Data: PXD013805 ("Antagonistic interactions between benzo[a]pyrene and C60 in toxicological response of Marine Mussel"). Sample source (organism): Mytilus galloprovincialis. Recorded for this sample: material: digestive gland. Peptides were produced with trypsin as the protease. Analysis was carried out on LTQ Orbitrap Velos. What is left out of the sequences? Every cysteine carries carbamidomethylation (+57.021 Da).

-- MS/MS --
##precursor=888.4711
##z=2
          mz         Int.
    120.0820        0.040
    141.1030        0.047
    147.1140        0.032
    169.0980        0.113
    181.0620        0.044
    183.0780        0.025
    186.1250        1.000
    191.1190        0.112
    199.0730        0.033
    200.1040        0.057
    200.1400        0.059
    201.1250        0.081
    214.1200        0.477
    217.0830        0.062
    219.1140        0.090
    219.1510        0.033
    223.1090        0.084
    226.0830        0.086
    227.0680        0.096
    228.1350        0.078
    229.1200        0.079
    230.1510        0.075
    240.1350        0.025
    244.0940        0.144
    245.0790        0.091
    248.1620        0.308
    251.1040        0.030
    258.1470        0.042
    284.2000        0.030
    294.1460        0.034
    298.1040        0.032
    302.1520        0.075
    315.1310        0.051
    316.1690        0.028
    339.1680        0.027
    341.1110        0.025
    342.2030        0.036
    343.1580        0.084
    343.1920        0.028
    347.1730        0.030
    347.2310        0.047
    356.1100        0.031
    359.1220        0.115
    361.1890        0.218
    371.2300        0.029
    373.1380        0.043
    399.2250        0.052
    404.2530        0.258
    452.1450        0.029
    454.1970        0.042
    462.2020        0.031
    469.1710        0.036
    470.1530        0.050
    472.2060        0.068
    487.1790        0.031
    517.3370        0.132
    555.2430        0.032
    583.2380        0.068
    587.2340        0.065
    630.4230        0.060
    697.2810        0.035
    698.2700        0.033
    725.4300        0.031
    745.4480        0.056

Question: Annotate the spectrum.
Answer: a_2 = 186.1250; b_2 = 214.1200; y_2 = 248.1620; y_4 = 404.2530; b_3 = 361.1890; QD internal = 244.0940; y_5 = 517.3370; DEN internal = 359.1220; FA-28 internal = 191.1190; DE-18 internal = 227.0680; DE internal = 245.0790; FA internal = 219.1140; VT internal = 201.1250; ID internal = 229.1200; NI internal = 228.1350; y_2-18 = 230.1510; DENI internal = 472.2060; DE-28 internal = 217.0830; y_6 = 630.4230; NI-28 internal = 200.1400; AQ internal = 200.1040; y_7 = 745.4480; DIIG internal = 399.2250; AQD internal = 315.1310; y_3 = 347.2310; QDE internal = 373.1380; GVT internal = 258.1470; immonium F = 120.0820; IDI internal = 342.2030; y_1 = 147.1140; FAQD internal = 462.2020; QDEN internal = 487.1790; IIG internal = 284.2000; FAQ internal = 347.1730; IGVT internal = 371.2300; GVT-18 internal = 240.1350; DEN-18 internal = 341.1110

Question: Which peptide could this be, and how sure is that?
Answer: NVFAQDENIDIIGVTK
Match probability: 0.99
Next best: n/a

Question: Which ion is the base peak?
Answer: The ion a_2 accounts for m/z 186.1250: the first 2 residues (NV), charge 1+, minus CO.

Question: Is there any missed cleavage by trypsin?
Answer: No, none.

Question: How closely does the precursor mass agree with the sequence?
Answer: Using the theoretical m/z of 888.4623, one obtains an error of +9.9 ppm.

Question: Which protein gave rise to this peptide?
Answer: Large subunit ribosomal protein L3e (MGAL_10B086701, A0A8B6D622), residues 211 to 226.